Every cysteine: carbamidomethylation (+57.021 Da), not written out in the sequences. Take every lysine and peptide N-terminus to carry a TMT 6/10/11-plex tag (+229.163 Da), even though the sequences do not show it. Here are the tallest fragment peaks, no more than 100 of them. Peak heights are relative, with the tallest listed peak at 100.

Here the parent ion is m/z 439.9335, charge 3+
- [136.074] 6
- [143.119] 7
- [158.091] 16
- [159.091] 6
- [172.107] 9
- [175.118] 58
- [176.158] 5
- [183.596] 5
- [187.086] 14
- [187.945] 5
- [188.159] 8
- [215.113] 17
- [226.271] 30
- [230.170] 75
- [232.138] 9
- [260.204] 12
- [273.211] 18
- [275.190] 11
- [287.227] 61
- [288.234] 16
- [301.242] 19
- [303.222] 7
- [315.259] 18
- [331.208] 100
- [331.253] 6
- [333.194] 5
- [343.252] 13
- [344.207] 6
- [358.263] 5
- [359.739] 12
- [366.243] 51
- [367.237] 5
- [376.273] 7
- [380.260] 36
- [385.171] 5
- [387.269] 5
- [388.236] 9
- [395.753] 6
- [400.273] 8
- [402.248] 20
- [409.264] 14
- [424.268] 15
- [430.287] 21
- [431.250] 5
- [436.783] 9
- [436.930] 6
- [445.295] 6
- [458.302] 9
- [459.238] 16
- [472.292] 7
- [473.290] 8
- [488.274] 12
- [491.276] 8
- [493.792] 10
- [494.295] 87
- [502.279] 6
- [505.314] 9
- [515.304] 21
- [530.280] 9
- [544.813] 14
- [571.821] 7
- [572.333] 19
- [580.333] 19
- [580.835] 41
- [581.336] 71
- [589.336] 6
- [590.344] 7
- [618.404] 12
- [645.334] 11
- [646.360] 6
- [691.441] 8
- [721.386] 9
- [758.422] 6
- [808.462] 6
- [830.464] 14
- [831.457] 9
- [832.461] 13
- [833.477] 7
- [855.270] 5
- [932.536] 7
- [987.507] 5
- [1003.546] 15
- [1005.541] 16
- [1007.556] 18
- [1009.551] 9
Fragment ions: 175.118 y1 +R | 232.138 y2 +G | 331.208 y3 +V | 402.248 y5²⁺ +KD | 488.274 y7²⁺ +GD | 343.252 b1 +I | 400.273 b2 +G | 515.304 b3 +D | 436.783 b4²⁺ +K | 494.295 b5²⁺ +D | 572.333 b7²⁺ +VG | 158.091 y1-NH3 | 215.113 y2-NH3 | 315.259 a1 | 645.334 int GDKD | 230.170 cleaved tag
Peptide: IGDKDVGR, 99%
Modifications: only the fixed ones; Calculated mass: 1316.7818 Da; Precursor error: -2.4 ppm; Backbone bonds with an ion: 7 of 7; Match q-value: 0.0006; Protein: Peptidyl-prolyl cis-trans isomerase C (PPIC, P45877); Protein positions: 46-53; Organism: Homo sapiens

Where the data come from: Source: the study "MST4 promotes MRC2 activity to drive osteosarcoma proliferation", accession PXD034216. The sample was prepared from Homo sapiens. Recorded for this sample: strain: SaOS-2; material: osteosarcoma cells; tmt mix: MST4 overexpression and empty vector control, three replicates each. The enzyme used for digestion was trypsin. Run on Orbitrap Fusion, fragmented with HCD.